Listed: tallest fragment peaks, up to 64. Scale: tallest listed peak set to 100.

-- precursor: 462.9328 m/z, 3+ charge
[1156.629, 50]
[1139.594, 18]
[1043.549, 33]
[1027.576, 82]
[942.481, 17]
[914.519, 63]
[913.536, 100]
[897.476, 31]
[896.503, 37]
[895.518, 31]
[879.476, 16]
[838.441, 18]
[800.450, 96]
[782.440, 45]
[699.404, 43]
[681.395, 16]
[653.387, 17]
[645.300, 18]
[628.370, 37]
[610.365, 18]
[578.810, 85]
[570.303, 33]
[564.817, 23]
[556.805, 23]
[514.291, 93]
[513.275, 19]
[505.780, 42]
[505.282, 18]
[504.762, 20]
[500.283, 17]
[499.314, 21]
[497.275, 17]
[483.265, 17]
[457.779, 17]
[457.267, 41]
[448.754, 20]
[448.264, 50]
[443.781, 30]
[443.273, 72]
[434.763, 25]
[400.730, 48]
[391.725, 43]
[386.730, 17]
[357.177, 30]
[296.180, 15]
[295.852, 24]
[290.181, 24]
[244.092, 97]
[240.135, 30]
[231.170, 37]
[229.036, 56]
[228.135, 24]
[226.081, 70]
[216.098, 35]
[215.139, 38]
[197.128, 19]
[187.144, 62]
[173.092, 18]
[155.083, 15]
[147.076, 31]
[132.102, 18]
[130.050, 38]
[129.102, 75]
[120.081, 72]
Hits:
  KEKLEATINELV (0.99)
Molecular formula: C61H107N15O21
Calculated monoisotopic mass: 1385.7766 Da
Error: -0.0 ppm
Share of listed intensity explained: 65%
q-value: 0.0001
Protein: Thioredoxin (TXN, P10599)
Protein positions: 94-105
Neutral mass: 1385.777 Da
Fragment matches: {"913.536": "b8", "244.092": "NE internal", "800.450": "b7", "514.291": "b9 2+", "578.810": "b10 2+", "1027.576": "b9", "226.081": "NE-H2O internal", "187.144": "TI-CO internal", "448.264": "b8-H2O 2+", "1156.629": "b10", "400.730": "b7 2+", "782.440": "b7-H2O", "391.725": "b7-H2O 2+", "699.404": "b6", "505.780": "b9-NH3 2+", "457.267": "b8 2+", "215.139": "TI internal", "628.370": "b5", "231.170": "y2", "896.503": "b8-NH3", "216.098": "NE-CO internal", "570.303": "y5-NH3", "895.518": "b8-H2O", "357.177": "INE internal", "240.135": "b2-H2O", "228.135": "IN internal", "556.805": "y10-NH3 2+", "499.314": "b4", "448.754": "b8-NH3 2+", "197.128": "TI-H2O internal", "173.092": "AT internal", "1139.594": "b10-NH3", "610.365": "b5-H2O", "505.282": "b9-H2O 2+", "681.395": "b6-H2O", "155.083": "AT-H2O internal"}

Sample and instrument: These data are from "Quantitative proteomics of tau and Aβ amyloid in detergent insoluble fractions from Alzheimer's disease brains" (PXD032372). Sample: Homo sapiens. Recorded for this sample: material: frontal cortex; clinical group: Alzheimer's disease. Protease for the digest: Lys-N. Data were collected with HCD fragmentation on Orbitrap Eclipse.